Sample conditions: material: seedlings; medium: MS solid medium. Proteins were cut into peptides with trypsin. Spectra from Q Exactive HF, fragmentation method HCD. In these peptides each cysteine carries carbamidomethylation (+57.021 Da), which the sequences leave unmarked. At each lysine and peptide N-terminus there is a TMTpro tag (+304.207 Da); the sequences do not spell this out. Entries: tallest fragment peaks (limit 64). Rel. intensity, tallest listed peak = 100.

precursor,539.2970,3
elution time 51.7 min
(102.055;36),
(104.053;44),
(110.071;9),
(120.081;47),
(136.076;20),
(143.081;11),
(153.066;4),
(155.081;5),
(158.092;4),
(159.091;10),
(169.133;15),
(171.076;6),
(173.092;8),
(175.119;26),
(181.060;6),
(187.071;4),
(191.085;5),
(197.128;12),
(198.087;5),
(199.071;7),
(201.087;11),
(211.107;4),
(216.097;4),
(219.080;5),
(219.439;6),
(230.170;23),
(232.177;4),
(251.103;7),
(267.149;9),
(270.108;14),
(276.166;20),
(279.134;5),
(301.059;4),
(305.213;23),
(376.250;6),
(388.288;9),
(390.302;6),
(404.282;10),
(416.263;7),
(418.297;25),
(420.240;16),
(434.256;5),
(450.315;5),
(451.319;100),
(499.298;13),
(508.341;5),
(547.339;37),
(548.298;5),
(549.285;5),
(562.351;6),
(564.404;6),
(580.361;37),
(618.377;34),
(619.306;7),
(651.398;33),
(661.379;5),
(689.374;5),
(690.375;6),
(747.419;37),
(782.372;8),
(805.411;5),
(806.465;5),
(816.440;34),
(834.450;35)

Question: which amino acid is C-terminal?
Lysine, symbol K.

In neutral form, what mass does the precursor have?
In daltons, 1614.869, from (m/z − 1.00728) × 3.

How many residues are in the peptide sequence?
Peptide length = 9 residues.

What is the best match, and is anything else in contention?
IEAESMAEK (probable, 90%)

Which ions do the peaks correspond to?
102.055: immonium E, 104.053: immonium M, 173.092: internal-EA-CO, 191.085: internal-SM-CO, 201.087: internal-EA, 219.080: internal-SM, 305.213: intact tag, 390.302: a1, 418.297: b1, 451.319: y1, 547.339: b2, 562.351: y2-H2O, 580.361: y2, 618.377: b3, 651.398: y3, 747.419: b4, 816.440: b5-H2O, 834.450: b5